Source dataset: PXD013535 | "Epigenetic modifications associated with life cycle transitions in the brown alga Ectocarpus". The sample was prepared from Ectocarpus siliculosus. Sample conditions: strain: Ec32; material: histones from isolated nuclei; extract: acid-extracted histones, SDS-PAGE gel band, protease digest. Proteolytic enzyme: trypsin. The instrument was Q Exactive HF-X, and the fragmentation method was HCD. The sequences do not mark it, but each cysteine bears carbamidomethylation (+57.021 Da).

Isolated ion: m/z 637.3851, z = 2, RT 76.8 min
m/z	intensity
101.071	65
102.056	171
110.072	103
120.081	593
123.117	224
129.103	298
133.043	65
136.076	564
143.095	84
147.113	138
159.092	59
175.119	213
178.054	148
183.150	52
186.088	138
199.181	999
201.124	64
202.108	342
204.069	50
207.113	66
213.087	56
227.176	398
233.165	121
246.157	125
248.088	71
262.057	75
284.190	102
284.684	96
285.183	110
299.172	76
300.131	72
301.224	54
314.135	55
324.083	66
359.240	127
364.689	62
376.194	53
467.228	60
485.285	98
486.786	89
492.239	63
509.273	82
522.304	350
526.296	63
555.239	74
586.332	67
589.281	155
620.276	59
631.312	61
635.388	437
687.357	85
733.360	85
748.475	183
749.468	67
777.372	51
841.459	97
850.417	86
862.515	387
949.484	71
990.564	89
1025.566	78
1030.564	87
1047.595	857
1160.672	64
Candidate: LLGQNLLYLAR [0.99]
Modified residues: none; Matched intensity: 53%; Bonds covered: 10 of 10; Source protein: Photosystem I reaction center subunit II (psaD, D1J785); Peptide ends: one end was not made by the enzyme
Explained peaks: 101.07: imm Q; 136.08: imm Y; 175.12: y1; 186.09: internal-GQ; 199.18: a2; 227.18: b2; 246.16: y2; 299.17: internal-LGQ; 300.13: internal-GQN; 359.24: y3; 509.27: b5-NH3; 522.30: y4; 526.30: b5; 635.39: y5; 748.48: y6; 862.52: y7; 990.56: y8; 1030.56: y9-NH3; 1047.60: y9; 1160.67: y10